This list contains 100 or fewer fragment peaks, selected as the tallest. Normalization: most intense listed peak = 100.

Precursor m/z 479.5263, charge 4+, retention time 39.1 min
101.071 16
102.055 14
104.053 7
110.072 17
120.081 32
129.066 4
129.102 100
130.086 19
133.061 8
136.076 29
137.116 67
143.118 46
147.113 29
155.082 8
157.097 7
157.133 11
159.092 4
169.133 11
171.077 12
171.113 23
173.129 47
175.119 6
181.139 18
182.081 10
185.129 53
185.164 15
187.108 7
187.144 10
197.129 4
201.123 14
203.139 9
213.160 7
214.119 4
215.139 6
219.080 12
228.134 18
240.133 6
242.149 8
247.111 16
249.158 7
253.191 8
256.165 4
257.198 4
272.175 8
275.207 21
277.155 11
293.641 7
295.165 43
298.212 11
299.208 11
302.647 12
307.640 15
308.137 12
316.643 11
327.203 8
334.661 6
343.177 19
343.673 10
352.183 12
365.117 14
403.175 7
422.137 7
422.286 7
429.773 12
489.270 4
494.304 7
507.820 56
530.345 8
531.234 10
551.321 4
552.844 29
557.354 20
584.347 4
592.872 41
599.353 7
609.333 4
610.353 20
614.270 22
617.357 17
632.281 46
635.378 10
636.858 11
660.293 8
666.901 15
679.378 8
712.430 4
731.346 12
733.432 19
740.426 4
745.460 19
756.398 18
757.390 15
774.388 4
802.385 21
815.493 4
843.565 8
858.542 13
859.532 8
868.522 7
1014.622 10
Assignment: DMRQTVAVGVIKNVEKK
Probability correct: 99%
Molecular formula: C82H147N25O25S
Matched intensity: 40%
Protein's organism: Homo sapiens
Observed mass: 1914.076 Da
Stretches of unproven order: D1-R3, G9-V10, N13-E15
Assignments: 147.113 [y1], 275.207 [y2], 617.357 [y5], 745.460 [y6], 249.158 [y6^3+], 858.542 [y7], 429.773 [y7^2+], 1014.622 [y9], 507.820 [y9^2+], 557.354 [y10^2+], 592.872 [y11^2+], 403.175 [b3], 531.234 [b4], 632.281 [b5], 316.643 [b5^2+], 731.346 [b6], 802.385 [b7], 129.102 [y1-H2O], 130.086 [y1-NH3], 257.198 [y2-H2O], 599.353 [y5-H2O], 614.270 [b5-H2O], 307.640 [b5-H2O^2+], 308.137 [b5-NH3^2+], 219.080 [a2], 774.388 [a7], 228.134 [internal AVG], 256.165 [internal VGV], 327.203 [internal VAVG], 101.071 [imm. Q], 102.055 [imm. E], 104.053 [imm. M]

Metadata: The specimen is from Homo sapiens. The sample: strain: MCF-7; material: cell lysate; method: SILAC, Q Exactive; silac pair: MCF-7 vs MCF-7 control. The proteins were cleaved with trypsin. Acquired with HCD fragmentation.